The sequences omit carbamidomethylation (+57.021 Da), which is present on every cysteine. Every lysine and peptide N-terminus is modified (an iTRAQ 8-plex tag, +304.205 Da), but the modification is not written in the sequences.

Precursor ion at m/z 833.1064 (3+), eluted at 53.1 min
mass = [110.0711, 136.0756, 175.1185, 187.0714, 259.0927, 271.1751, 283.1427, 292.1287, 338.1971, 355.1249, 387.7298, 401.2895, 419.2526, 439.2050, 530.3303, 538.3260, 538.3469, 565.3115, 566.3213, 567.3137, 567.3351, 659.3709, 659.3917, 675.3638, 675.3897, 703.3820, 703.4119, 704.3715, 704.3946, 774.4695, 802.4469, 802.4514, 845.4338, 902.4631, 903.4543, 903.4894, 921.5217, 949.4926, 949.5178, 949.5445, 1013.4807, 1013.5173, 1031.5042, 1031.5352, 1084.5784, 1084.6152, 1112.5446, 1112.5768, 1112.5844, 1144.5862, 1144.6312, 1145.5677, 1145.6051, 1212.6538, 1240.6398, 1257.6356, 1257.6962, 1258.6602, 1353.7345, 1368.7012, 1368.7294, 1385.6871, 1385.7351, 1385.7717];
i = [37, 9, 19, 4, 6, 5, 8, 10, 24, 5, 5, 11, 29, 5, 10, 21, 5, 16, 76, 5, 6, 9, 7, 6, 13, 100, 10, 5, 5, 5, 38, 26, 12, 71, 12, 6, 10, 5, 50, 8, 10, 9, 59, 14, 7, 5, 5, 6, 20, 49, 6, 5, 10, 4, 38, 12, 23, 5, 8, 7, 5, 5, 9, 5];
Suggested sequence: NFHVFYQLLEGGEEELLR
Assignment confidence: 99%
PTMs: only the fixed ones
Theoretical neutral mass: 2496.2956 Da
Mass error: +0.7 ppm
Bonds covered: 15 of 17
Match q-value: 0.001
Taxon: Felis catus
Observed mass: 2496.297 Da
Interpreted peaks: immonium H = 110.0711, immonium Y = 136.0756, y1 = 175.1185, int. EG = 187.0714, int. EE = 259.0927, y2-NH3 = 271.1751, int. YQ = 292.1287, y3 = 401.2895, b1 = 419.2526, y4 = 530.3303, a2 = 538.3260, b2 = 566.3213, y5 = 659.3709, a3 = 675.3897, b3 = 703.3820, b4 = 802.4514, y7 = 845.4338, y8 = 902.4631, a5 = 921.5217, b5 = 949.5178, y9-H2O = 1013.4807, y9 = 1031.5042, b6 = 1112.5844, y10 = 1144.5862, a7 = 1212.6538, b7 = 1240.6398, b8 = 1353.7345, y12-NH3 = 1368.7012, y12 = 1385.7351

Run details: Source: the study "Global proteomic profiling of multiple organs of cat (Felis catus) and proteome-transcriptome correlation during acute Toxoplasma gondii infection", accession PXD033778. Taxon: Felis catus. Recorded for this sample: time: 7 days post-infection. Cleavage enzyme: trypsin. Note that the instrument was TripleTOF 5600.